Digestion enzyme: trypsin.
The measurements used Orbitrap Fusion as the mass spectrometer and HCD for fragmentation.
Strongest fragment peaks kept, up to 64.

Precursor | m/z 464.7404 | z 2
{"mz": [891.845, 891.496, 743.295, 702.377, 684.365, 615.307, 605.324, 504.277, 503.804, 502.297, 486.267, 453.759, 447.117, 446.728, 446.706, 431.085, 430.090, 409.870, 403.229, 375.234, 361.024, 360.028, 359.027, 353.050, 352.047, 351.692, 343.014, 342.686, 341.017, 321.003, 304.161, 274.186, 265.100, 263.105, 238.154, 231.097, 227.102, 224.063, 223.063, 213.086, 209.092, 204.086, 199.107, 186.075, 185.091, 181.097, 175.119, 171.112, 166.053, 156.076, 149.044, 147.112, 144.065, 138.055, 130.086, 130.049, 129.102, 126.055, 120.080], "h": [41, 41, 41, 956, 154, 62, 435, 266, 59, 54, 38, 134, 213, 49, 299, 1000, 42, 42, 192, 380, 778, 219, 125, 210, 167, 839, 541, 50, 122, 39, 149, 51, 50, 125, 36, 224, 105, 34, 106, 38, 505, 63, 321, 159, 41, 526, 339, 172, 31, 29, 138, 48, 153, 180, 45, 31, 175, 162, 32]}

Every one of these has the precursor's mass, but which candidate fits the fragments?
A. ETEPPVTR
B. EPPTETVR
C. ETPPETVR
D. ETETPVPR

B fits best.

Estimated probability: 0.99
Peak labels:
175.119 y1+
199.107 a2+
209.092 b2-H2O+
227.102 b2+
274.186 y2+
342.686 y6-H2O++
351.692 y6++
375.234 y3+
486.267 y4-H2O+
504.277 y4+
605.324 y5+
684.365 y6-H2O+
702.377 y6+